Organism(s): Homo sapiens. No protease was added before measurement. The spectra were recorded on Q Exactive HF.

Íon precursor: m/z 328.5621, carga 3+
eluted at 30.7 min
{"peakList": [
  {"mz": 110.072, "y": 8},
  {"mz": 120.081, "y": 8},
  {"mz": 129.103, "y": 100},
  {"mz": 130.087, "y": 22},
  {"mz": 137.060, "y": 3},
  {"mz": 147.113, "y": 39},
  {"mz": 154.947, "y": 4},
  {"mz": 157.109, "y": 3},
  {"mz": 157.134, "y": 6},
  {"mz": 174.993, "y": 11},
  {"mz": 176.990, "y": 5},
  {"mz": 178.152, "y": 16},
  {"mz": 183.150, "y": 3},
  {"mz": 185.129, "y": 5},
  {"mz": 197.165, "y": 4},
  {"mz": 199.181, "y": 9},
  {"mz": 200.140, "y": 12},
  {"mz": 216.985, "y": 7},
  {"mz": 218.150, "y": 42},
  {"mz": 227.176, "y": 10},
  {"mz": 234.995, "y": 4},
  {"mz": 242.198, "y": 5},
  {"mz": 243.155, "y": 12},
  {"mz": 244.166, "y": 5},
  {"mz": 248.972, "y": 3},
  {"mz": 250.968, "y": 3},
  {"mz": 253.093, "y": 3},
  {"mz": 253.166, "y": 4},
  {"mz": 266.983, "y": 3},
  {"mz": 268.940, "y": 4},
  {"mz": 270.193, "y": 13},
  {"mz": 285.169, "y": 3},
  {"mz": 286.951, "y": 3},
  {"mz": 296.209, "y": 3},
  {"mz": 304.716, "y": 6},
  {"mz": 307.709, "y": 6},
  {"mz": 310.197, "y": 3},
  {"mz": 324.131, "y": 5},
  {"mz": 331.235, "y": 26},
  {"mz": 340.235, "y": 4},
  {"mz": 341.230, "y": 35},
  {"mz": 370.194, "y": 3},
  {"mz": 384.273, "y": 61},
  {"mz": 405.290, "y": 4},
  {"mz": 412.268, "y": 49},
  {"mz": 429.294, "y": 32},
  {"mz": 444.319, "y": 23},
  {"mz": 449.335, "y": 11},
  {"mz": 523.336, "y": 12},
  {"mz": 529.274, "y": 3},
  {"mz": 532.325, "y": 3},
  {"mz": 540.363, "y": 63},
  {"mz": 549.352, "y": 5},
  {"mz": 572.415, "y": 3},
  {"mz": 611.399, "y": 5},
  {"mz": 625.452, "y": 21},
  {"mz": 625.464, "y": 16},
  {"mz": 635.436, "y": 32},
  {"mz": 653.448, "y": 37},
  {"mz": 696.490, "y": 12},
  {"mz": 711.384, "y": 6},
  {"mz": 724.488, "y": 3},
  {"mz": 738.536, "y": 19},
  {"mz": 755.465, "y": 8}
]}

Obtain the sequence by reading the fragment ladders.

Converting the precursor at m/z 328.5621 (3+) to neutral mass gives 982.664 Da.

In the y series, reading runs from the C-terminus and begins at water plus a proton (19.018):
y1 147.113: +128.095 = K
y2 218.150: +71.037 = A
y3 331.235: +113.085 = L/I
y4 444.319: +113.084 = L/I
y5 572.415: +128.096 = K
What remains between the final y ion and the whole peptide (MH+)? 411.26 = a gap (residues unknown)

Stepping through the b ions from the N-terminus, beginning from a proton (1.007):
b2 270.193: +269.186 = a gap that may be L/I + R (this step gives no order)
b3 341.230: +71.037 = A
b4 412.268: +71.038 = A
b5 540.363: +128.095 = K
b6 653.448: +113.085 = L/I
Gap from the last b ion to MH+ - H2O: 312.21 = a mass that would fit R + R

That gives <gap 269.186>AAKLLAK; these steps do not settle the rest. Read L as L or I.

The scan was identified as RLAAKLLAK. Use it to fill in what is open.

Gap 269.186 -> RL (269.185)
Calculated mass 982.665 Da; observed 982.664 Da.

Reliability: near certain, 99%
Fragment ions:
147.113  y1
218.150  y2
331.235  y3
444.319  y4
572.415  y5
270.193  b2
341.230  b3
412.268  b4
540.363  b5
653.448  b6
129.103  y1-H2O
130.087  y1-NH3
200.140  y2-H2O
253.166  b2-NH3
523.336  b5-NH3
635.436  b6-H2O
242.198  a2
384.273  a4
625.452  a6
157.134  LA-CO internal
185.129  LA internal
199.181  LL-CO internal
227.176  LL internal